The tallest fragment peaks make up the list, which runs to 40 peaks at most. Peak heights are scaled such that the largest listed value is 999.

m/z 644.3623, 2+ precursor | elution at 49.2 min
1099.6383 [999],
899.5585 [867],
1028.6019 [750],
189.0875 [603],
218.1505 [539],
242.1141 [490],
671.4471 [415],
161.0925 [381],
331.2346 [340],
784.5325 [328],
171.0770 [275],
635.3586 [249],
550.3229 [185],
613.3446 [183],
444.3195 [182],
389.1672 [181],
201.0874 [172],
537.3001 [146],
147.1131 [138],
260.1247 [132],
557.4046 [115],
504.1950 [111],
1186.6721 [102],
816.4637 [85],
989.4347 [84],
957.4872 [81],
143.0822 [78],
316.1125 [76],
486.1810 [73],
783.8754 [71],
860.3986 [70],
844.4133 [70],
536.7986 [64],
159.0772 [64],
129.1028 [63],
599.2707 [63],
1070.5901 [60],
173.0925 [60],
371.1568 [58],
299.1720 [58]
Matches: {"TSAEDLNLLIAK": "99%"}
Error: +1.4 ppm | From protein: DNA damage-binding protein 1 (DDB1, Q16531) | Residues: 24-35 | Taxon: Homo sapiens | Order not shown by the fragments: none
What each peak is:
y1 +K 147.1131
y2 +A 218.1505
y3 +I 331.2346
y4 +L 444.3195
y5 +L 557.4046
y6 +N 671.4471
y7 +L 784.5325
y8 +D 899.5585
y9 +E 1028.6019
y10 +A 1099.6383
y10²⁺ 550.3229
y11 +S 1186.6721
b2 +TS 189.0875
b3 +A 260.1247
b4 +E 389.1672
b5 +D 504.1950
b8 +LNL 844.4133
b9 +L 957.4872
y1-H2O 129.1028
b2-H2O 171.0770
b3-H2O 242.1141
b4-H2O 371.1568
b5-H2O 486.1810
b6-H2O 599.2707
a2 161.0925
p-H2O²⁺ 635.3586
int. SA 159.0772
int. AE-CO 173.0925
int. AE 201.0874
int. AED 316.1125

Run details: This sample is of Homo sapiens origin. Fragmentation was done with HCD.